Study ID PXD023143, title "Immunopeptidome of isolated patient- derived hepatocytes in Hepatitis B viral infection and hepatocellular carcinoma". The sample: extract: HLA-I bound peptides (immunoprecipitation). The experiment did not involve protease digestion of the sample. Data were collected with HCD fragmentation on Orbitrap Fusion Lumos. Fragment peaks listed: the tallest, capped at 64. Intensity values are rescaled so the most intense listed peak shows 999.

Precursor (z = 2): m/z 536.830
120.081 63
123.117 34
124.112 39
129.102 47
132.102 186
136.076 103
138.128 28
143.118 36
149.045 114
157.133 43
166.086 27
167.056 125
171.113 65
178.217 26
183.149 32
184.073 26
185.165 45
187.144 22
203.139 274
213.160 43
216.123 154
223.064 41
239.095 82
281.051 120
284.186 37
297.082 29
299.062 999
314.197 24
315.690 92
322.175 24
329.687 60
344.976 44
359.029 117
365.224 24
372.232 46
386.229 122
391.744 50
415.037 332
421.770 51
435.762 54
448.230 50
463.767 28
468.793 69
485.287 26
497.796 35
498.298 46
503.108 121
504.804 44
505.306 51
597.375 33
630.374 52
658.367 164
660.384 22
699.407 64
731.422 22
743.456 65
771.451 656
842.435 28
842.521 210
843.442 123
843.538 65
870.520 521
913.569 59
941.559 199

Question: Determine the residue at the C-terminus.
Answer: Leucine or isoleucine (L/I)

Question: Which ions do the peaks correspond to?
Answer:
b6	771.451
b7	870.520
y2	203.139
a7	842.521
b8	941.559
y1	132.102
b5	658.367
b6++	386.229
imm Y	136.076
a6	743.456
b5++	329.687
b7++	435.762
a5	630.374
b3	448.230

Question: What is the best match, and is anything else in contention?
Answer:
- YRQPILVAL, very high, 99%

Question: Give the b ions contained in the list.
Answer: b3, b5, b6, b7 and b8.

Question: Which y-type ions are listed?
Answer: y1 and y2.

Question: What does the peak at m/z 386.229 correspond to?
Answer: Identity of m/z 386.229: b6++ - the first 6 residues (YRQPIL), charge 2+.

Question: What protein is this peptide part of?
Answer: Solute carrier family 2, facilitated glucose transporter member 2 (SLC2A2, P11168), residues 300 to 308.